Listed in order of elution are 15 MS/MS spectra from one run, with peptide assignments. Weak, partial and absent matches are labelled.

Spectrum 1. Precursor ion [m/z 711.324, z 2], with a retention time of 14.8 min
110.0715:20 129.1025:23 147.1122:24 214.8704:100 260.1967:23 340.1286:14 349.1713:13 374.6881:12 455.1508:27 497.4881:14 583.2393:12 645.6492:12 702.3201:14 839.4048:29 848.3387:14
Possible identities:
#1 SDHDKPHQQSDK (probable)
Matched peaks:
* 147.1122 = y1
* 349.1713 = y3
* 839.4048 = y7
* 340.1286 = b3
* 455.1508 = b4
* 583.2393 = b5
* 129.1025 = y1-H2O
* 702.3201 = precursor-H2O 2+
* 110.0715 = imm. H

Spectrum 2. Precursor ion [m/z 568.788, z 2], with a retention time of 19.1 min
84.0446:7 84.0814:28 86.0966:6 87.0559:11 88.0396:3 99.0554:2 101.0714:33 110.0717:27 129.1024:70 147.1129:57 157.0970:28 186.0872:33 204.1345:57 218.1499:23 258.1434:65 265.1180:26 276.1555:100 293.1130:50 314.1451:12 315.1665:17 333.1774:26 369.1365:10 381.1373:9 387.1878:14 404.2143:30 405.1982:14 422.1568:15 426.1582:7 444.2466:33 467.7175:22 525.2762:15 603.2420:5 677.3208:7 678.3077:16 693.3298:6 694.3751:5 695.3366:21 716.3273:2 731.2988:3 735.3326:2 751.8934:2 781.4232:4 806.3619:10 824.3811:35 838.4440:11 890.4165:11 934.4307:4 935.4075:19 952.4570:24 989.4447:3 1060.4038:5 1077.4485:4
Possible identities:
#1 SPNGSLHPEAK (secure)
Matched peaks:
* 147.1129 = y1
* 218.1499 = y2
* 444.2466 = y4
* 781.4232 = y7
* 838.4440 = y8
* 525.2762 = y10 2+
* 693.3298 = b7
* 129.1024 = y1-H2O
* 426.1582 = b5-NH3
* 387.1878 = b8-NH3 2+
* 157.0970 = a2
* 258.1434 = int. GSL
* 84.0446 = imm. E-H2O
* 84.0814 = imm. K-NH3
* 86.0966 = imm. L/I
* 87.0559 = imm. N
* 110.0717 = imm. H
Apparently also in the isolation window: ANQEQYAEGK (2+), giving b2 186.0872, y2 204.1345, b3 314.1451, y3 333.1774, y4 404.2143, y6 695.3366, y7 824.3811

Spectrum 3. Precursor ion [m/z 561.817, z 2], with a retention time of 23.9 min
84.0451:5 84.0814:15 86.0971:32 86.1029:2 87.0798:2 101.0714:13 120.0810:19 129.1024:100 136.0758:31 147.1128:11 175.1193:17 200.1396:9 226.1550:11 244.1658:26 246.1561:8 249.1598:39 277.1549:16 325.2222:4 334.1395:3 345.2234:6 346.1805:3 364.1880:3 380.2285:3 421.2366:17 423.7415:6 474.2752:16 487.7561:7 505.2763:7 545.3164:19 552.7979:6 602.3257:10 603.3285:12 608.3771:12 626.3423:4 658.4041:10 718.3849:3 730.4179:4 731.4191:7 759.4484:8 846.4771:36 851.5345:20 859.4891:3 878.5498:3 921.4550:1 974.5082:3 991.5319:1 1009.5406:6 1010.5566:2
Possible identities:
#1 IYSTLAGNRK (secure)
Matched peaks:
* 147.1128 = y1
* 474.2752 = y4
* 545.3164 = y5
* 658.4041 = y6
* 759.4484 = y7
* 380.2285 = y7 2+
* 846.4771 = y8
* 423.7415 = y8 2+
* 1009.5406 = y9
* 505.2763 = y9 2+
* 277.1549 = b2
* 364.1880 = b3
* 129.1024 = y1-H2O
* 991.5319 = y9-H2O
* 346.1805 = b3-H2O
* 249.1598 = a2
* 84.0814 = imm. K-NH3
* 86.0971 = imm. L/I
* 136.0758 = imm. Y

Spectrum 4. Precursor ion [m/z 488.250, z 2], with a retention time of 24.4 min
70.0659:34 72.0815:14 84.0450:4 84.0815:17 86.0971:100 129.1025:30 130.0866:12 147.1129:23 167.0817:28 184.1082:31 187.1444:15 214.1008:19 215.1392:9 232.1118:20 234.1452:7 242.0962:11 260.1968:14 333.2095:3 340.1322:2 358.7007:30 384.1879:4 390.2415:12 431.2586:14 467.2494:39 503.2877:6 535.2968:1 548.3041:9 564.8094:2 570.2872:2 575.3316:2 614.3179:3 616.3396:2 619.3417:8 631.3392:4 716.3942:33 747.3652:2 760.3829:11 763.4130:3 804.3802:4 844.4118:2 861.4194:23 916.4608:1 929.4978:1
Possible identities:
#1 QMPAASGVSK (secure)
Matched peaks:
* 147.1129 = y1
* 234.1452 = y2
* 333.2095 = y3
* 548.3041 = y6
* 619.3417 = y7
* 716.3942 = y8
* 358.7007 = y8 2+
* 129.1025 = y1-H2O
* 130.0866 = y1-NH3
* 242.0962 = b2-H2O
* 340.1322 = b3-NH3
* 232.1118 = a2
* 384.1879 = int. PAASG
* 70.0659 = imm. P
* 72.0815 = imm. V
* 84.0450 = imm. Q-NH3
* 84.0815 = imm. K-NH3

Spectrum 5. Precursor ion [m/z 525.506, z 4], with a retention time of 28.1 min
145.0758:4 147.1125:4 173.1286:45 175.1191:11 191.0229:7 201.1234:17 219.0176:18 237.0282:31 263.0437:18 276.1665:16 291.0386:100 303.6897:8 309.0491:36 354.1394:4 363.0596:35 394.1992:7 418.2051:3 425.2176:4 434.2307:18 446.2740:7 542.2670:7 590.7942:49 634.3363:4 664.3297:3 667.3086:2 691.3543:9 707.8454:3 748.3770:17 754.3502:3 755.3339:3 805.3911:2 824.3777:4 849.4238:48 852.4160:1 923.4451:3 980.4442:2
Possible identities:
#1 QQNLSNSFPTDQRPHSSR (probable)
Matched peaks:
* 175.1191 = y1
* 434.2307 = y7 2+
* 542.2670 = y9 2+
* 590.7942 = y10 2+
* 394.1992 = y10 3+
* 664.3297 = y11 2+
* 707.8454 = y12 2+
* 354.1394 = b3-NH3
* 754.3502 = b7-H2O
* 755.3339 = b7-NH3

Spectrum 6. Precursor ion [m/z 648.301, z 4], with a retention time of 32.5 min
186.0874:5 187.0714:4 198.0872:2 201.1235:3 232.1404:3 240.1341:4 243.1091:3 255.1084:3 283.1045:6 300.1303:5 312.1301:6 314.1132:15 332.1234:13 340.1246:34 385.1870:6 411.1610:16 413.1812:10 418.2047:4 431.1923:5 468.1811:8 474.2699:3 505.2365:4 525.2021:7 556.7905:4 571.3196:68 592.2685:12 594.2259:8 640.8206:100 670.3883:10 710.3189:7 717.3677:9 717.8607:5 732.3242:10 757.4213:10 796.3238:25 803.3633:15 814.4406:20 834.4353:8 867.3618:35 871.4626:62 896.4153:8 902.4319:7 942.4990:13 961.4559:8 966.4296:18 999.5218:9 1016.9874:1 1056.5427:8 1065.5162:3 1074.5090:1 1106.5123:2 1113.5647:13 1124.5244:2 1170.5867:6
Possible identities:
#1 DAQQDLQDQDYRTGPSEEKPNR (uncertain)
Matched peaks:
* 717.3677 = y12 2+
* 896.4153 = y15 2+
* 1016.9874 = y17 2+
* 1074.5090 = y18 2+
* 187.0714 = b2

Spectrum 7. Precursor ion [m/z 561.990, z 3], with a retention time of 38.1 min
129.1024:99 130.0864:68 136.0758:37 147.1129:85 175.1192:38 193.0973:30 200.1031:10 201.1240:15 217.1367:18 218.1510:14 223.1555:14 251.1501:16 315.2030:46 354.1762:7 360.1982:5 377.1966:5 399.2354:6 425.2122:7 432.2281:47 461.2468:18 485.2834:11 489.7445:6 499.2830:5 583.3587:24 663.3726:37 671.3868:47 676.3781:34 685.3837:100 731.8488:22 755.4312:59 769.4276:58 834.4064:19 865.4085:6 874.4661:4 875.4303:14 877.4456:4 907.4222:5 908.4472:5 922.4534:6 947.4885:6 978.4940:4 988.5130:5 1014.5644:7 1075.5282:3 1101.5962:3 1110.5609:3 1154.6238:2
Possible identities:
#1 REILASPTRFPTPAK (probable)
Matched peaks:
* 147.1129 = y1
* 218.1510 = y2
* 315.2030 = y3
* 1014.5644 = y9
* 1101.5962 = y10
* 399.2354 = b3
* 583.3587 = b5
* 685.3837 = b12 2+
* 769.4276 = b14 2+
* 129.1024 = y1-H2O
* 130.0864 = y1-NH3
* 201.1240 = y2-NH3
* 755.4312 = y14-H2O 2+
* 1154.6238 = b10-NH3
* 676.3781 = b12-H2O 2+

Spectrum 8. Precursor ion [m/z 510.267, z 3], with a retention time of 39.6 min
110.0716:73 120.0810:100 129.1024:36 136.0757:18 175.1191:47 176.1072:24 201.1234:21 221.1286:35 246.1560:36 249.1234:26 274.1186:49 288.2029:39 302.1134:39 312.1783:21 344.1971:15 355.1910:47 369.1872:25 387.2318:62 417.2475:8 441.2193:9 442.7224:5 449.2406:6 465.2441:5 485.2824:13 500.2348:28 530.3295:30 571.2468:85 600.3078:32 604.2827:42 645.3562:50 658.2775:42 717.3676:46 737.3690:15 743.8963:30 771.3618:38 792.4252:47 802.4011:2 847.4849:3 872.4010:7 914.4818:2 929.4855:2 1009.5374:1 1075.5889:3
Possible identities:
#1 QRVESHFDLELR (secure)
Matched peaks:
* 175.1191 = y1
* 288.2029 = y2
* 417.2475 = y3
* 530.3295 = y4
* 645.3562 = y5
* 792.4252 = y6
* 929.4855 = y7
* 465.2441 = y7 2+
* 600.3078 = b5
* 737.3690 = b6
* 369.1872 = b6 2+
* 442.7224 = b7 2+
* 500.2348 = b8 2+
* 110.0716 = imm. H
* 120.0810 = imm. F

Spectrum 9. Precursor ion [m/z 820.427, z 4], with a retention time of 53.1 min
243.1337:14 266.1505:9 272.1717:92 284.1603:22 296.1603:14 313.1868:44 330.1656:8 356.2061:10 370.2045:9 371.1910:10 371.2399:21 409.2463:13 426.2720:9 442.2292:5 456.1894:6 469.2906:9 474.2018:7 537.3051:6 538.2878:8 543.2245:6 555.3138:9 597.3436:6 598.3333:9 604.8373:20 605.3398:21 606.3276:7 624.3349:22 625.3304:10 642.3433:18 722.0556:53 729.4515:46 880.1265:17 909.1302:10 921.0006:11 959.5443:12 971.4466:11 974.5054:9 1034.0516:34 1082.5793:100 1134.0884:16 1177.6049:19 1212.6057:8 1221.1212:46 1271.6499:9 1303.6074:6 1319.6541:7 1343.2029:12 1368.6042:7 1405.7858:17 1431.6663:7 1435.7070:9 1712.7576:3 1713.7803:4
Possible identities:
#1 QAILESPVSSCPPELANHPDAQHKPGTILTK (probable)
Matched peaks:
* 729.4515 = y7
* 597.3436 = y11 2+
* 1405.7858 = y13
* 921.0006 = y17 2+
* 1034.0516 = y19 2+
* 1082.5793 = y20 2+
* 722.0556 = y20 3+
* 1134.0884 = y21 2+
* 1177.6049 = y22 2+
* 1221.1212 = y23 2+
* 313.1868 = b3
* 426.2720 = b4
* 555.3138 = b5
* 642.3433 = b6
* 1212.6057 = b12
* 296.1603 = b3-NH3
* 409.2463 = b4-NH3
* 537.3051 = b5-H2O
* 538.2878 = b5-NH3
* 624.3349 = b6-H2O
* 625.3304 = b6-NH3
* 243.1337 = int. LE
* 266.1505 = int. SPV-H2O
* 284.1603 = int. SPV
* 330.1656 = int. LES
* 371.1910 = int. SPVS
* 474.2018 = int. PVSSC

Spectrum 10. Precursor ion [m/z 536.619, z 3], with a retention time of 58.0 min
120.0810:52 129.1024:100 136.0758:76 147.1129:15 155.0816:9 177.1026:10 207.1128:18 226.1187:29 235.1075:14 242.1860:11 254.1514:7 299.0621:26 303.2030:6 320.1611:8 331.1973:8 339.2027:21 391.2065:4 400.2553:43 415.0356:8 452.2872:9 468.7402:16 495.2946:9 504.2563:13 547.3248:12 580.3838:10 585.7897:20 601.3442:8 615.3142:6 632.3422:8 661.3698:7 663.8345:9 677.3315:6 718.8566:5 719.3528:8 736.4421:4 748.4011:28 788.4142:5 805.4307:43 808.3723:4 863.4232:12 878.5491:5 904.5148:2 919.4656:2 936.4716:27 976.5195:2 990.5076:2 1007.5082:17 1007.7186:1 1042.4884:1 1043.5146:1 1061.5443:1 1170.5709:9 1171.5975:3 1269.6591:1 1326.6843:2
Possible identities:
#1 LKEFNLDSNFPGVK (secure)
Matched peaks:
* 147.1129 = y1
* 303.2030 = y3
* 400.2553 = y4
* 547.3248 = y5
* 661.3698 = y6
* 748.4011 = y7
* 863.4232 = y8
* 976.5195 = y9
* 242.1860 = b2
* 632.3422 = b5
* 129.1024 = y1-H2O
* 615.3142 = b5-NH3
* 1043.5146 = b9-H2O
* 254.1514 = int. PGV
* 120.0810 = imm. F

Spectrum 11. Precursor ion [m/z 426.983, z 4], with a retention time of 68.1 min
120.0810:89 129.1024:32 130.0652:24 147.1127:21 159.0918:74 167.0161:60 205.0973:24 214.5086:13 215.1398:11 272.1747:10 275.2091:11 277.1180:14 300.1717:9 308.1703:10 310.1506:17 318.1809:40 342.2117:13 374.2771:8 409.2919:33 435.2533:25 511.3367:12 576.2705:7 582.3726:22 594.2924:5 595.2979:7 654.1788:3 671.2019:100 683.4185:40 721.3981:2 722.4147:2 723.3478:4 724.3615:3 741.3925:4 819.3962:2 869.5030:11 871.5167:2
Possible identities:
#1 FGLFEELWTAHVKK (secure)
Matched peaks:
* 147.1127 = y1
* 275.2091 = y2
* 374.2771 = y3
* 511.3367 = y4
* 582.3726 = y5
* 683.4185 = y6
* 342.2117 = y6 2+
* 869.5030 = y7
* 435.2533 = y7 2+
* 205.0973 = b2
* 318.1809 = b3
* 594.2924 = b5
* 129.1024 = y1-H2O
* 300.1717 = b3-H2O
* 277.1180 = int. FE
* 308.1703 = int. AHV
* 310.1506 = int. TAH
* 120.0810 = imm. F
* 159.0918 = imm. W

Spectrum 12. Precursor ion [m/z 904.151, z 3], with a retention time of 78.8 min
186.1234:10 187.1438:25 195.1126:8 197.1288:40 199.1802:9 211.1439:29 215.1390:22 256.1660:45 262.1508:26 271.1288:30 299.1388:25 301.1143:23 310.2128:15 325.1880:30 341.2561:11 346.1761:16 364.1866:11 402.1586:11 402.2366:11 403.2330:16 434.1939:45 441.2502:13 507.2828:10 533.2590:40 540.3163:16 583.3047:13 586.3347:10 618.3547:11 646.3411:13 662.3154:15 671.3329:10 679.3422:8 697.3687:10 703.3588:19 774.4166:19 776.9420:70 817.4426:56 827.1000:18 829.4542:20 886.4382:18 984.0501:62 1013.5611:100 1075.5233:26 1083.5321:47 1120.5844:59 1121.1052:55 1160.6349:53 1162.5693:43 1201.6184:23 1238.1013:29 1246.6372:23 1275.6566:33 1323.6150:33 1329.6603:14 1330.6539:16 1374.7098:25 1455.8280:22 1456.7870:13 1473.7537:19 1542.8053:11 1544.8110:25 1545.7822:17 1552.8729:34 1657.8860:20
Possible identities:
#1 ITQQGTDPLVLAVQSKEQAEQWLK (probable)
Matched peaks:
* 774.4166 = y6
* 1246.6372 = y10
* 1374.7098 = y11
* 1473.7537 = y12
* 1544.8110 = y13
* 1657.8860 = y14
* 829.4542 = y14 2+
* 984.0501 = y17 2+
* 1120.5844 = y20 2+
* 215.1390 = b2
* 679.3422 = y11-NH3 2+
* 197.1288 = b2-H2O
* 325.1880 = b3-H2O
* 187.1438 = a2
* 310.2128 = int. PLV
* 402.1586 = int. QGTD

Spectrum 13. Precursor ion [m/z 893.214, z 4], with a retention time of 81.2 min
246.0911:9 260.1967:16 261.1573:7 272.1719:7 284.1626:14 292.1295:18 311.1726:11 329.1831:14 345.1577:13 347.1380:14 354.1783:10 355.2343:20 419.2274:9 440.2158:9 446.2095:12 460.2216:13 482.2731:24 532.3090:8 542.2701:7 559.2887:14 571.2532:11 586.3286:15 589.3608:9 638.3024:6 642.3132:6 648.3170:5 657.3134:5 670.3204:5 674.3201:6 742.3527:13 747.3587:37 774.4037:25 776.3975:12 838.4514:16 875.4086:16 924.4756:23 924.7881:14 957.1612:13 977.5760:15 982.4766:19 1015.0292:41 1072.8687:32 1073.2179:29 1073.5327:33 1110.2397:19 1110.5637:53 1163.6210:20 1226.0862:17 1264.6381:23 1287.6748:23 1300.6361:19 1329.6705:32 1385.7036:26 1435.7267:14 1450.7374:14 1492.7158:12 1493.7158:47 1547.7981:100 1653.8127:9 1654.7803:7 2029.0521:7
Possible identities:
#1 LQLTNMVIEGGHFTPGAQKPSAEADFQLSEILK (probable)
Matched peaks:
* 260.1967 = y2
* 589.3608 = y5
* 977.5760 = y8
* 1163.6210 = y10
* 1450.7374 = y13
* 1547.7981 = y14
* 774.4037 = y14 2+
* 838.4514 = y15 2+
* 2029.0521 = y19
* 1015.0292 = y19 2+
* 1264.6381 = y24 2+
* 1385.7036 = y26 2+
* 957.1612 = y27 3+
* 1110.2397 = y31 3+
* 355.2343 = b3
* 311.1726 = int. LTN-H2O
* 329.1831 = int. LTN
* 345.1577 = int. NMV
* 347.1380 = int. TNM
* 354.1783 = int. PGAQ
* 446.2095 = int. TNMV
* 460.2216 = int. LTNM
* 482.2731 = int. PGAQK

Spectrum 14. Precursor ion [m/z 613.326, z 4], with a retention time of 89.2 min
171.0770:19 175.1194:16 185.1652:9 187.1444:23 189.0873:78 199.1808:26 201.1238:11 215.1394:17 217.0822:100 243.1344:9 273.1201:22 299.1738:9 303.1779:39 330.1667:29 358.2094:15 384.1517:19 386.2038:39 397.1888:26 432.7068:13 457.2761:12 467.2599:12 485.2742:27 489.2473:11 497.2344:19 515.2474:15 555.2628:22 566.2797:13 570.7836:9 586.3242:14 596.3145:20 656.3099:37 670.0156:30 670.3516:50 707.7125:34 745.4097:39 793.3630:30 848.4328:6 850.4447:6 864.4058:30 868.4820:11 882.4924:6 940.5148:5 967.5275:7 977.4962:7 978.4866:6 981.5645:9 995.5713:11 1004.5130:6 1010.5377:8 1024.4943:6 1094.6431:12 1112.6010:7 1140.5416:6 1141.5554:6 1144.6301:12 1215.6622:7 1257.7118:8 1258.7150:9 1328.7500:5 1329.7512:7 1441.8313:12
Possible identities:
#1 SELIEAIREAVVYLAHTHDGAR (secure)
Matched peaks:
* 175.1194 = y1
* 303.1779 = y3
* 555.2628 = y5
* 656.3099 = y6
* 793.3630 = y7
* 397.1888 = y7 2+
* 864.4058 = y8
* 432.7068 = y8 2+
* 977.4962 = y9
* 489.2473 = y9 2+
* 1140.5416 = y10
* 570.7836 = y10 2+
* 1004.5130 = y18 2+
* 670.0156 = y18 3+
* 707.7125 = y19 3+
* 745.4097 = y20 3+
* 217.0822 = b2
* 330.1667 = b3
* 1112.6010 = b10
* 189.0873 = a2
* 215.1394 = int. EL-CO
* 243.1344 = int. EL
* 670.3516 = y18 3+ isotope

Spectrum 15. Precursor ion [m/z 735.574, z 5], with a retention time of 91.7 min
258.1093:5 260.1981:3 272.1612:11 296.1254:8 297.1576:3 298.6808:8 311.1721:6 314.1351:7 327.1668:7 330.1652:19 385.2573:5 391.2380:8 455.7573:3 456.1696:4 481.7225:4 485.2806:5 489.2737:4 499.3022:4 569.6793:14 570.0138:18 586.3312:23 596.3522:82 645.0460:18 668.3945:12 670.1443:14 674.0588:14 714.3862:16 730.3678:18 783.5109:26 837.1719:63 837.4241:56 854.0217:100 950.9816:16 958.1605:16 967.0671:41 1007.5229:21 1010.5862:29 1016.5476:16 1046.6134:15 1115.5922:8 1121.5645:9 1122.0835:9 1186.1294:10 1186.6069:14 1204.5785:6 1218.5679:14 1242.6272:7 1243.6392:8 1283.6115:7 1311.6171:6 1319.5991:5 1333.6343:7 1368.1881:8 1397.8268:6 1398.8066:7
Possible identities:
#1 DITPQTFHSYLEDIINYRWELEEGKPNPLR (probable)
Matched peaks:
* 385.2573 = y3
* 499.3022 = y4
* 596.3522 = y5
* 298.6808 = y5 2+
* 391.2380 = y7 2+
* 455.7573 = y8 2+
* 950.9816 = y15 2+
* 1007.5229 = y16 2+
* 1121.5645 = y18 2+
* 1186.1294 = y19 2+
* 1242.6272 = y20 2+
* 330.1652 = b3
* 327.1668 = int. TPQ

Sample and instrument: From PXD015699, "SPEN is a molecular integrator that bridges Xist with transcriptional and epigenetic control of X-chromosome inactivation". The biological material was derived from Mus musculus. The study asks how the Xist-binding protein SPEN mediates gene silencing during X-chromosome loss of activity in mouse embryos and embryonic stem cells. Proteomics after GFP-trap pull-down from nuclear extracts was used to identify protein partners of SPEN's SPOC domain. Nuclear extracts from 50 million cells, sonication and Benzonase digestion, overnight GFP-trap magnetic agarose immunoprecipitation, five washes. The sample: material: nuclear extract; extract: GFP-trap immunoprecipitate. The protease here was trypsin. Fragmentation: HCD; instrument: Q Exactive HF-X.